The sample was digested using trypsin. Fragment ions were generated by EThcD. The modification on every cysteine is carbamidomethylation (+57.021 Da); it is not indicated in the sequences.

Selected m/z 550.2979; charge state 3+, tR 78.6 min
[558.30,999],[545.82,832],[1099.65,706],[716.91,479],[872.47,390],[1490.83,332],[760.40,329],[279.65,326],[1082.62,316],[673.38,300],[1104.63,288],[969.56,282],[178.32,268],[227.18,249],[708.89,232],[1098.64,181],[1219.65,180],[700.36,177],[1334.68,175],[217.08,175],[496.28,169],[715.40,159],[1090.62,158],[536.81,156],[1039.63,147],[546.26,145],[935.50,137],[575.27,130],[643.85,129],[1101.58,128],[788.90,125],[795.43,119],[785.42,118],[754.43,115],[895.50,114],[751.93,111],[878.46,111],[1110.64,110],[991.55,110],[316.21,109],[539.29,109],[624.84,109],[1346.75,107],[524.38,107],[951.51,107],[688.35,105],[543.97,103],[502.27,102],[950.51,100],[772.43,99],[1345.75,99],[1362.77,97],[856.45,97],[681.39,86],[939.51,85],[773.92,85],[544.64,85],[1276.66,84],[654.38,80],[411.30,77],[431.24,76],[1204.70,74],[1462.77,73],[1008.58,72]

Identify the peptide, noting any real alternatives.
SEALPVTYIIDDKGK, 99%

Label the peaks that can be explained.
{"y13^2": 716.91, "c14^2": 760.40, "z12^2": 673.38, "c10": 1104.63, "z13^2": 708.89, "c11": 1219.65, "c12": 1334.68, "b2": 217.08, "c7": 715.40, "z5": 546.26, "z8": 935.50, "c8": 878.46, "c9": 991.55, "z3": 316.21, "y11^2": 624.84, "z12+H": 1346.75, "y8": 951.51, "z7": 772.43, "z12": 1345.75, "y12^2": 681.39, "z4": 431.24, "c13": 1462.77}

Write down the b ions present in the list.
b2.

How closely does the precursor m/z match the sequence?
The calculated m/z comes out at 550.2979, for an error of 0.0 ppm.